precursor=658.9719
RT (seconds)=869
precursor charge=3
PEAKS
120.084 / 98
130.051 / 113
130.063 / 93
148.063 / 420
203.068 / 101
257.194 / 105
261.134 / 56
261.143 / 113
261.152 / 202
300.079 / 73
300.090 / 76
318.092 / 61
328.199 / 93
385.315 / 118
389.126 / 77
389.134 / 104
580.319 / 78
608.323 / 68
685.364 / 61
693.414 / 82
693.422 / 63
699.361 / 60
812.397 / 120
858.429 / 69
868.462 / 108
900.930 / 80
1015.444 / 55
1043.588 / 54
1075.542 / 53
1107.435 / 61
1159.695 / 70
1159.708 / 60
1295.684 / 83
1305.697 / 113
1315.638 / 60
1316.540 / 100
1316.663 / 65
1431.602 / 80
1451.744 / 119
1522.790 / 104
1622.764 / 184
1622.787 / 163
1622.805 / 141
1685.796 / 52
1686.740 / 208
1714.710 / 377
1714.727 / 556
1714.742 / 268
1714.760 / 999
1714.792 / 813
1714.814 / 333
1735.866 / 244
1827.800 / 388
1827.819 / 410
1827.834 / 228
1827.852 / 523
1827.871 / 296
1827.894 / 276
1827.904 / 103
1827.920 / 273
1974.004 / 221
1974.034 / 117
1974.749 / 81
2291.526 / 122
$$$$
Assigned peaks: 1714.760 b15, 1827.852 b16, 148.063 y1, 1451.744 y12-CH4SO, 130.051 y1-H2O, 261.143 y2, 868.462 y7, 389.134 b4, 203.068 b2, 1431.602 b13, 300.079 b3-H2O, 318.092 b3, 1107.435 b10
Leading candidate: DSDAASQRM(ox)EPRAPWIE
How sure: 0.90
Chemical formula: C82H127N25O30S
Theoretical neutral mass: 1973.8901 Da
Precursor mass error: +1.9 ppm
Share of listed intensity explained: 26%
Cleavages seen: 7 of 16
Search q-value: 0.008
Order not shown by the fragments: D1-S2, A5-E10, P11-A13, P14-W15

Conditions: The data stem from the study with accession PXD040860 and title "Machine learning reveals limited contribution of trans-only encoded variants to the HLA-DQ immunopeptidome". Source species: Homo sapiens. Protease: none. Which instrument? TripleTOF 5600.